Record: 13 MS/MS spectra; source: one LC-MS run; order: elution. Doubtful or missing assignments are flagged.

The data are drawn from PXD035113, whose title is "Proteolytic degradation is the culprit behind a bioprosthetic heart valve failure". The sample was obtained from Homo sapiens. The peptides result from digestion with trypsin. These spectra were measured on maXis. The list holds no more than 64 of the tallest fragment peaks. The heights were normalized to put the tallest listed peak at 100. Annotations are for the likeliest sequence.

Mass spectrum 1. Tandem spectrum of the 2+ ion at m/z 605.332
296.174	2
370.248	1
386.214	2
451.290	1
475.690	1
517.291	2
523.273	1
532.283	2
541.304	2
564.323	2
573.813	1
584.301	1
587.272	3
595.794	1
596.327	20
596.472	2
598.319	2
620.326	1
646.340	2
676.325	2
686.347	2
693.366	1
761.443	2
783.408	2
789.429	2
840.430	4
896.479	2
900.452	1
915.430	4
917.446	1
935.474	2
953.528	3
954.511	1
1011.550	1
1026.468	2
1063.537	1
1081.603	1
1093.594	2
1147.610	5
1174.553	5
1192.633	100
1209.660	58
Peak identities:
1209.660 → p
596.327 → p-H2O++
517.291 → y4
541.304 → y8++
896.479 → y7
296.174 → b2-H2O
532.283 → b8++
564.323 → b4
646.340 → y5
783.408 → y6
789.429 → b6-NH3
1063.537 → b8
693.366 → b5
1081.603 → y8
523.273 → b8-H2O++
Best hit: QK[+57.0215]LHELQEK
P(correct): 70%

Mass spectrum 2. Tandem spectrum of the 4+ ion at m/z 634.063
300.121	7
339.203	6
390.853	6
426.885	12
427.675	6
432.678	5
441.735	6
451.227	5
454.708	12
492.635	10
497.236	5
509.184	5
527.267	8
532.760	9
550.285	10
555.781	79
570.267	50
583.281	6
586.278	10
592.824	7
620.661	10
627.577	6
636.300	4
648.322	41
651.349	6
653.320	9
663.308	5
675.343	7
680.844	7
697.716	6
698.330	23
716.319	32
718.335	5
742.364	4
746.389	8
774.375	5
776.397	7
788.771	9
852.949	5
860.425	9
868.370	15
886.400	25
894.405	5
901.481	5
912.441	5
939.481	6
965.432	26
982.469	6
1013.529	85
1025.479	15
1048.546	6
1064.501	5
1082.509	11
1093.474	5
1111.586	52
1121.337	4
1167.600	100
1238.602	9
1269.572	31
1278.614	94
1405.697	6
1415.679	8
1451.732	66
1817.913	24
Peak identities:
1278.614 → y13-NH3
555.781 → y11++
1451.732 → y15
570.267 → b13++
648.322 → y13++
716.319 → b8
965.432 → b11-H2O
886.400 → b10
1817.913 → y19
868.370 → b10-H2O
1082.509 → b12
1238.602 → b14
532.760 → b12-H2O++
746.389 → y7
675.343 → y6
300.121 → internal-GEP[+15.9949]
1405.697 → b16-H2O
852.949 → y18++
1064.501 → b12-H2O
Best hit: GDTGAKGEP[+15.9949]GPVGVQGPP[+15.9949]GPAGEEGKR
P(correct): 35%

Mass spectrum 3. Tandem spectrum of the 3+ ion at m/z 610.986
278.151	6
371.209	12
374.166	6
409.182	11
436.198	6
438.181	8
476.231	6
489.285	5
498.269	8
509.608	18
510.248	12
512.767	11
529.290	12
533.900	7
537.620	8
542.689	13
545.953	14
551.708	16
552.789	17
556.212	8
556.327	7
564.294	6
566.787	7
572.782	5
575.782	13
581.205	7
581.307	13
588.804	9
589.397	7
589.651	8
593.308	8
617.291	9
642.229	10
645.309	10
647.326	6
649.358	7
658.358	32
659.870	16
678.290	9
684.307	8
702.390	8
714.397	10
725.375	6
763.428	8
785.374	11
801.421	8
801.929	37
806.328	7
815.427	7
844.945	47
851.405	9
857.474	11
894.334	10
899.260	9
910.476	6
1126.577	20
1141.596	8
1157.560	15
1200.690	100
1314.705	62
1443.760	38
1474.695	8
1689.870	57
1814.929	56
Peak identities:
1200.690 → y10
844.945 → y15++
1443.760 → y12
658.358 → y11++
857.474 → y7-NH3
801.421 → y14++
649.358 → y11-H2O++
374.166 → internal-SGTQ
Best hit: AASGTQN[+0.9840]NVLRGEPFIR
P(correct): 25%
Runners-up: AASGTQNN[+0.9840]VLRGEPFIR, 10%

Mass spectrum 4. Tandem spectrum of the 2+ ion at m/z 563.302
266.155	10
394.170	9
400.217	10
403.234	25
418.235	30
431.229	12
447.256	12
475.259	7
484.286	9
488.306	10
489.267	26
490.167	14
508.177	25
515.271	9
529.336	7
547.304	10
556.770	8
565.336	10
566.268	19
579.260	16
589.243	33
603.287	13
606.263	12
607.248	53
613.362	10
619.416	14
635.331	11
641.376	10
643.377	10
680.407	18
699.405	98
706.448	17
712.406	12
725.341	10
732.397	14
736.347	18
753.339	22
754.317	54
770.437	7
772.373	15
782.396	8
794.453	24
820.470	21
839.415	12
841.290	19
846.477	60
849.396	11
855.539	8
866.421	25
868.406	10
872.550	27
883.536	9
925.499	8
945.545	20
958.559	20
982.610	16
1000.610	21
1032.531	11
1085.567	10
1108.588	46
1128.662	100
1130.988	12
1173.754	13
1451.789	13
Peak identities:
589.243 → b6-NH3
866.421 → b8
753.339 → b7
706.448 → y6
619.416 → y5
490.167 → b5-NH3
606.263 → b6
849.396 → b8-NH3
725.341 → a7
Best hit: QGHN[-17.0265]SVFLIK
P(correct): 25%
Runners-up: Q[-17.0265]GHNSVFLIK, 15%

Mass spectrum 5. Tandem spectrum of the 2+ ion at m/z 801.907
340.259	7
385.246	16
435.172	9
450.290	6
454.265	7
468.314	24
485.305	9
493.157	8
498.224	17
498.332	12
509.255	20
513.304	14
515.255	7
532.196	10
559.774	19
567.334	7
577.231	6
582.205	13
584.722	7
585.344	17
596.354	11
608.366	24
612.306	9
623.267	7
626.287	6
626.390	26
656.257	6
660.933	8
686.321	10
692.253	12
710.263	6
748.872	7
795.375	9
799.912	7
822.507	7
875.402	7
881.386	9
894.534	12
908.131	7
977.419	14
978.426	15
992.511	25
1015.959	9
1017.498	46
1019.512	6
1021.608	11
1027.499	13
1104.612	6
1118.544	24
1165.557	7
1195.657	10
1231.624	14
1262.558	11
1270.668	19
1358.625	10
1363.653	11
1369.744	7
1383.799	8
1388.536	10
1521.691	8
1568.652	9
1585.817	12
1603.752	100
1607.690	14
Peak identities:
626.390 → b6
608.366 → b6-H2O
468.314 → b4
978.426 → y9 M+1
977.419 → y9
582.205 → y5
692.253 → y6-H2O
1021.608 → b10
1358.625 → y13-H2O
435.172 → y4
822.507 → b8
340.259 → b3
710.263 → y6
Best hit: ILLQGTPVAQM[+15.9949]TEDA
P(correct): 99%
Elemental formula: C68H115N17O25S
Residues the ladder does not order: G5-T6, P7-V8, T12-A15

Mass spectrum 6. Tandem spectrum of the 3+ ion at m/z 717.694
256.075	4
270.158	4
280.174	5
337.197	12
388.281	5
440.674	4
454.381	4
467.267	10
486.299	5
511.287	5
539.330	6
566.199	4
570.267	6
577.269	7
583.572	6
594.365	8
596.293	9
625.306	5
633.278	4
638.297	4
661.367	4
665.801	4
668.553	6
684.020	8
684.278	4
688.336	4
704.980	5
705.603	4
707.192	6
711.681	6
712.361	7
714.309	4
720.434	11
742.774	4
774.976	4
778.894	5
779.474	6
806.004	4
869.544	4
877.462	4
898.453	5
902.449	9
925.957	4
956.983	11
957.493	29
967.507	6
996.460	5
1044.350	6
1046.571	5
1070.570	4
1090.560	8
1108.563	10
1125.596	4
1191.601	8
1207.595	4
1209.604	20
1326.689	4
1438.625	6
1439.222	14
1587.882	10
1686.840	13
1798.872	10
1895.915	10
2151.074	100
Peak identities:
2151.074 → p
337.197 → y5++
956.983 → y15++
467.267 → y7++
1895.915 → y15-NH3
577.269 → b5-H2O
711.681 → p-H2O+++
280.174 → y4++
778.894 → y12++
Best hit: THNLEPYFESFINN[+0.9840]LRR
P(correct): 35%
Runners-up: THNLEPYFESFIN[+0.9840]NLRR, 20%

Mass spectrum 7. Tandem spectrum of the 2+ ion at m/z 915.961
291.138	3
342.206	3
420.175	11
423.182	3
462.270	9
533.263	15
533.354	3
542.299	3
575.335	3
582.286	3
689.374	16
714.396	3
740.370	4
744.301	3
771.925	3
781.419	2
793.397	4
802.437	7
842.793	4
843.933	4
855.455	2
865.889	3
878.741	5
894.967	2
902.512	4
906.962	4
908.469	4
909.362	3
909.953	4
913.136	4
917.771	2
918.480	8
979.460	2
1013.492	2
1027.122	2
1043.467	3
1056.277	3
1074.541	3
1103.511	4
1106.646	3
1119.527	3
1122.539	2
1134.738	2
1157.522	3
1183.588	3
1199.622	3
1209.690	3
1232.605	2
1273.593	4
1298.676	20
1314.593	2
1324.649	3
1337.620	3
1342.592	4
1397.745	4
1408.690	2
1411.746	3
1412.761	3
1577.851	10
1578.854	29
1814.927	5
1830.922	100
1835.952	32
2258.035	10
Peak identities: none made
Best hit: no peptide assigned

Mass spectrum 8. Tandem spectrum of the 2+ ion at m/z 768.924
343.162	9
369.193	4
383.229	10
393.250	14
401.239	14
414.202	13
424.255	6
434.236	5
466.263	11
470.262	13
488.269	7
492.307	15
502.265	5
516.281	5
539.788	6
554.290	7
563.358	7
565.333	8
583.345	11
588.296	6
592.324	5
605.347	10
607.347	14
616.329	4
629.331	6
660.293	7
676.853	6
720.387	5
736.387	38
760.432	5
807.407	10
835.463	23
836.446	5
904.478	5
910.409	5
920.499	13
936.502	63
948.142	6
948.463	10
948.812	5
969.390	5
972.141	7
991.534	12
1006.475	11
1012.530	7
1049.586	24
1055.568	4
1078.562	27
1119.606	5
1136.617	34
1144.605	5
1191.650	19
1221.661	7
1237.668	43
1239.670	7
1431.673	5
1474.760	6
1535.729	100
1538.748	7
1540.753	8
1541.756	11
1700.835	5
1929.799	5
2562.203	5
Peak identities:
936.502 → y8
1237.668 → y11
736.387 → y6
1136.617 → y10
1049.586 → y9
835.463 → y7
401.239 → b4
607.347 → y5
393.250 → y3
470.262 → b5-H2O
583.345 → b6-H2O
383.229 → b4-H2O
488.269 → b5
1144.605 → b11
Best hit: VSITSITVEN[+0.9840]VFVK
P(correct): 85%
Elemental formula: C70H117N15O23
Protein's organism: Homo sapiens
Residues the ladder does not order: V1-I3, N10-V11, F12-K14

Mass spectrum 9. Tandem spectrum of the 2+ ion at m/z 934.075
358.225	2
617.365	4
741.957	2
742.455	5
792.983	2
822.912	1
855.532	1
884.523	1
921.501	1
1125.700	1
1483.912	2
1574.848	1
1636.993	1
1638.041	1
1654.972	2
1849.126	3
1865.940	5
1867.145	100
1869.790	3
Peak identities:
1867.145 → p
742.455 → b7
617.365 → y5
741.957 → y13++
1125.700 → y10
884.523 → y8
1636.993 → y15-H2O
855.532 → b8
Best hit: LVATPLFLKPGIPYPIK
P(correct): 90%
Elemental formula: C94H151N19O20
Protein's organism: Homo sapiens
Residues the ladder does not order: L1-T4, P5-F7, P10-I12, P13-K17

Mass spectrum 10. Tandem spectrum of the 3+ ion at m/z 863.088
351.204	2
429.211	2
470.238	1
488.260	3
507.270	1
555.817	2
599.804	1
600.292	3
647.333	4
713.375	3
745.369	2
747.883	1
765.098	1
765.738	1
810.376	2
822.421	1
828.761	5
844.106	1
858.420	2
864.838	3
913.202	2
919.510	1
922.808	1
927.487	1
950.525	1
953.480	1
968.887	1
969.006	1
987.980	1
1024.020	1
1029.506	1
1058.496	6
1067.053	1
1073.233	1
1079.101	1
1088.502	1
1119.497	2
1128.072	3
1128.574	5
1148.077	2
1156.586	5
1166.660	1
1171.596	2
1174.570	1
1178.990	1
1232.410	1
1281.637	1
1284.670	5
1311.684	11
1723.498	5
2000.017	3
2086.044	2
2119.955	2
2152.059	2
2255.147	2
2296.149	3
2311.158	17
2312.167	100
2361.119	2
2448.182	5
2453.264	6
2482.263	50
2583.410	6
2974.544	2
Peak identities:
2312.167 → y20
1058.496 → y9
1284.670 → y11
1128.574 → y19++ M+1
1156.586 → y20++
1128.072 → y19++
488.260 → y4
1148.077 → y20-NH3++
1171.596 → y10
2255.147 → y19
429.211 → internal-IWE
351.204 → y3
745.369 → y6
822.421 → b14++
1174.570 → b10
Best hit: [+57.0215]-SMGGKEDLIWELLNQAQEHFGK
P(correct): 20%
Runners-up: SM[+57.0215]GGKEDLIWELLNQAQEHFGK, 5%; SMGGK[+57.0215]EDLIWELLNQAQEHFGK, 5%

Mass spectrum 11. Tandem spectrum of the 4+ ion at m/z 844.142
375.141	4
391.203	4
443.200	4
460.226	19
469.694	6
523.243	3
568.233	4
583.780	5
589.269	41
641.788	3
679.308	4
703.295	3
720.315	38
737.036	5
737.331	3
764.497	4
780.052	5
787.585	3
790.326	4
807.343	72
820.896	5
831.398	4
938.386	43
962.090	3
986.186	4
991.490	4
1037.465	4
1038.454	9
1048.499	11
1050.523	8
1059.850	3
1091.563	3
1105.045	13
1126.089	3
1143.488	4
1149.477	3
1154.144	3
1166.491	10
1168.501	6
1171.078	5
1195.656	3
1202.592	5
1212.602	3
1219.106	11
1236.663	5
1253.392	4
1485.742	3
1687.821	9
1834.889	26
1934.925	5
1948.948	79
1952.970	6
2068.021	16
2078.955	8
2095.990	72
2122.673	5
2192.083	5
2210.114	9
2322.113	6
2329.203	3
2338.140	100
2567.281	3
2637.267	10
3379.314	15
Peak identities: none made
Best hit: no confident match

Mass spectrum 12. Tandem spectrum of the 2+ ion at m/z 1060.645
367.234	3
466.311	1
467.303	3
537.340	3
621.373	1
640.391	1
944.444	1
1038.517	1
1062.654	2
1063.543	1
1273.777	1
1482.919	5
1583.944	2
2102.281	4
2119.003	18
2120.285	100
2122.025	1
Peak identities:
2120.285 → p
1482.919 → y13
537.340 → b5
367.234 → b3
1583.944 → y14
466.311 → b4
621.373 → b6-NH3
Best hit: [+26.0157]-LNLVATPLFLKPGIPYPIK
P(correct): 35%

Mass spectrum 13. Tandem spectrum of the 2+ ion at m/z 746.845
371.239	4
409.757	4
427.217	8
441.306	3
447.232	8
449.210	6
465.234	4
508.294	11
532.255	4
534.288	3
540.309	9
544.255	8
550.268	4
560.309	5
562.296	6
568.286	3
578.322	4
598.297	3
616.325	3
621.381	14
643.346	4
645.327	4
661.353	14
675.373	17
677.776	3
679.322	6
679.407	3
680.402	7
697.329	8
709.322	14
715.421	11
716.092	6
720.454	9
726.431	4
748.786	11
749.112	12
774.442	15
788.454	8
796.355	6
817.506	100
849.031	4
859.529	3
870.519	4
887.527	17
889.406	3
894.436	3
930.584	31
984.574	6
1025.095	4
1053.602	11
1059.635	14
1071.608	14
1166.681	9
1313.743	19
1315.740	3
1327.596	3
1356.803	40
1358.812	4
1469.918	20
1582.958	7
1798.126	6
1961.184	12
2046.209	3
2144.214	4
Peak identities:
709.322 → y6
697.329 → b6
447.232 → y4-H2O
679.322 → b6-H2O
796.355 → y7
645.327 → y6-CH4SO
465.234 → y4
550.268 → b5
532.255 → b5-H2O
1327.596 → b12
Best hit: TFPGFFSPM[+15.9949]LGEF
P(correct): 45%
Runners-up: TFPGFFSP[+15.9949]MLGEF, 45%
Protein's organism: Homo sapiens